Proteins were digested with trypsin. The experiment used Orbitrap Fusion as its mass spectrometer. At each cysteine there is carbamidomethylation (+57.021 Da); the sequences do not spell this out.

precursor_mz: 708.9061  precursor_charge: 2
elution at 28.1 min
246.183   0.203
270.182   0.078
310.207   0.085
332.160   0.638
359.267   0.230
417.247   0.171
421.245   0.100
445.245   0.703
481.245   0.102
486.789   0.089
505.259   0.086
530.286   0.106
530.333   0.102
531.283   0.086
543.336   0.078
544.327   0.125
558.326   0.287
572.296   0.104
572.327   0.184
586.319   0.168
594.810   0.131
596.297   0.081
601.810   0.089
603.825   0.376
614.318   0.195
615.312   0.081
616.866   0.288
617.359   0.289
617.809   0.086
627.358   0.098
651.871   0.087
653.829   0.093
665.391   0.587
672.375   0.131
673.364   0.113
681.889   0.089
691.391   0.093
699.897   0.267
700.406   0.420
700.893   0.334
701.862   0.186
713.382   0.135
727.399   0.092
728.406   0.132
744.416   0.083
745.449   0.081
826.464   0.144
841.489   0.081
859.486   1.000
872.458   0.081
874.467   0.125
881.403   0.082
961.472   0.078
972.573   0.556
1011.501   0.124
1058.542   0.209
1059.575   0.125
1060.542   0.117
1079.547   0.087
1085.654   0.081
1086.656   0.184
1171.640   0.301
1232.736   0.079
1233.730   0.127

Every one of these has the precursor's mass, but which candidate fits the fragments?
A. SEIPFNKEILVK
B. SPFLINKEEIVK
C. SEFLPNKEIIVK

It's B: SPFLINKEEIVK. b and y ions matched to peaks: 7 for A, 19 for B and 6 for C.

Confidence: 0.99
Identified fragments: 246.183 -> y2 | 359.267 -> y3 | 617.359 -> y5 | 745.449 -> y6 | 859.486 -> y7 | 972.573 -> y8 | 486.789 -> y8²⁺ | 1085.654 -> y9 | 543.336 -> y9²⁺ | 1232.736 -> y10 | 616.866 -> y10²⁺ | 665.391 -> y11²⁺ | 332.160 -> b3 | 445.245 -> b4 | 558.326 -> b5 | 672.375 -> b6 | 1058.542 -> b9 | 1171.640 -> b10 | 586.319 -> b10²⁺ | 728.406 -> y6-NH3 | 841.489 -> y7-H2O | 421.245 -> y7-H2O²⁺ | 417.247 -> a4 | 530.333 -> a5 | 699.897 -> precursor-H2O²⁺ | 700.406 -> precursor-NH3²⁺